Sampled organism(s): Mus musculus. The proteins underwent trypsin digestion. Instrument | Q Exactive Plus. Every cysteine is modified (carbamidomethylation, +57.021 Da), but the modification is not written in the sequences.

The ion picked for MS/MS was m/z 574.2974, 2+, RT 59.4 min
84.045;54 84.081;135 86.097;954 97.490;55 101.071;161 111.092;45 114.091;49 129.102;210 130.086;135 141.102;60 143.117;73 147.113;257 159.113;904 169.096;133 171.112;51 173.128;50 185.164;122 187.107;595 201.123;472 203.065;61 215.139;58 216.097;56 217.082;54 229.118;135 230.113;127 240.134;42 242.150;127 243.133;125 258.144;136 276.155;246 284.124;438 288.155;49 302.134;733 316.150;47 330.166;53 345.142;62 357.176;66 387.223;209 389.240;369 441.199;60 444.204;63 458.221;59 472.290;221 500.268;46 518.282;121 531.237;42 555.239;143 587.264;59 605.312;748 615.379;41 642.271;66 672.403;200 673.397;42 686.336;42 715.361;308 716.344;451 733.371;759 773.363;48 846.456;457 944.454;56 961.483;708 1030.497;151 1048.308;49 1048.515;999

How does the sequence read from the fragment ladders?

Taking the precursor at m/z 574.2974 with its charge of 2+, we get a neutral mass of 1146.580 Da.

y series, read from the C-terminus, beginning at water plus a proton (19.018):
y1 147.113: +128.095 = K
y2 276.155: +129.042 = E
y3 389.240: +113.085 = L/I
y4 518.282: +129.042 = a gap consistent with E
y5 605.312: +87.030 = S
y6 733.371: +128.059 = Q
y7 846.456: +113.085 = L/I
y8 961.483: +115.027 = D
y9 1048.515: +87.032 = S
Mass difference, last y ion to MH+: 99.07 = V

b ions read from the N-terminal end; the starting point is a proton (1.007):
b2 187.107: +186.100 = a gap that fits S + V (order open)
b3 302.134: +115.027 = D

Reading, N- to C-terminus: VSDLQS<gap 129.042>LEK (unresolved stretches are given as masses). L = Leu or Ile.

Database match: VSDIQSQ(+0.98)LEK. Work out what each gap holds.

129.042 Da is Q(+0.98), whose residues add up to 129.043.
Its calculated mass is 1146.577 Da, and the precursor gives 1146.580.

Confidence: 99%
Annotation:
147.113: y1
276.155: y2
389.240: y3
518.282: y4
605.312: y5
733.371: y6
846.456: y7
961.483: y8
1048.515: y9
187.107: b2
302.134: b3
129.102: y1-H2O
130.086: y1-NH3
258.144: y2-H2O
500.268: y4-H2O
715.361: y6-H2O
716.344: y6-NH3
944.454: y8-NH3
1030.497: y9-H2O
169.096: b2-H2O
284.124: b3-H2O
159.113: a2
201.123: internal DI-CO
203.065: internal SD
215.139: internal Q(+0.98)L-CO
216.097: internal QS
217.082: internal SQ(+0.98)
229.118: internal DI
242.150: internal IQ
243.133: internal Q(+0.98)L
316.150: internal SDI
330.166: internal SQ(+0.98)L
345.142: internal QSQ(+0.98)
357.176: internal DIQ
458.221: internal IQSQ(+0.98)
84.045: Imm-E-H2O
84.081: Imm-K-NH3
86.097: Imm-L/I
101.071: Imm-Q